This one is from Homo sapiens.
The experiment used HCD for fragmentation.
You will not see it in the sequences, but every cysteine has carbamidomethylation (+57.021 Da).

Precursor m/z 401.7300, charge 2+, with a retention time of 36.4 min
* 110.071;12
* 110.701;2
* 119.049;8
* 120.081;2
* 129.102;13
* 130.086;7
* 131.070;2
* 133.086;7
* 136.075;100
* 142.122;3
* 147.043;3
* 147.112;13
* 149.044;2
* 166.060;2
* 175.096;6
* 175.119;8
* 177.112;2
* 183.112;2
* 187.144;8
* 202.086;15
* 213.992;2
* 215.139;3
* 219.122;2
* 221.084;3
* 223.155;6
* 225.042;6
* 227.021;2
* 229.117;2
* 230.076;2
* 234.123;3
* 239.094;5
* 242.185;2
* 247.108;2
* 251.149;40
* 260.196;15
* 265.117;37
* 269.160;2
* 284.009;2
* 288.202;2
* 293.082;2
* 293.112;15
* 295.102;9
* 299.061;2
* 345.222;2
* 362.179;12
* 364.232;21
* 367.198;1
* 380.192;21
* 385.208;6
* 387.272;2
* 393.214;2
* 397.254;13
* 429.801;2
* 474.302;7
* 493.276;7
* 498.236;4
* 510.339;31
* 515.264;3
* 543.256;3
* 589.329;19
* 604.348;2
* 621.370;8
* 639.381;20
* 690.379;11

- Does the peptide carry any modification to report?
  No, none to report.

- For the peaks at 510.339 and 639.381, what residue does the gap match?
  The gap comes to 129.042. The residue that fits is glutamate (E), residue mass 129.043.

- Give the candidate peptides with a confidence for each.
  YELHLK - probable

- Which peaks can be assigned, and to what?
  110.071 = imm H | 129.102 = y1-H2O+ | 130.086 = y1-NH3+ | 136.075 = imm Y | 147.112 = y1+ | 223.155 = LH-CO internal | 242.185 = y2-H2O+ | 251.149 = LH internal | 260.196 = y2+ | 265.117 = a2+ | 293.112 = b2+ | 362.179 = ELH-H2O internal | 364.232 = LHL internal | 380.192 = ELH internal | 393.214 = precursor-NH3++ | 397.254 = y3+ | 493.276 = ELHL internal | 510.339 = y4+ | 543.256 = b4+ | 621.370 = y5-H2O+ | 639.381 = y5+

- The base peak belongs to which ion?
  The peak at m/z 136.075 is assigned to imm Y, which represents the immonium ion of tyrosine.

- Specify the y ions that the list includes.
  y1, y2, y3, y4 and y5.

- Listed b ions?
  b2 and b4.

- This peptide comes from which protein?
  Activity-dependent neuroprotector homeobox protein 2 (ADNP2, Q6IQ32), residues 890 to 895; number of other genes with the same peptide: 1.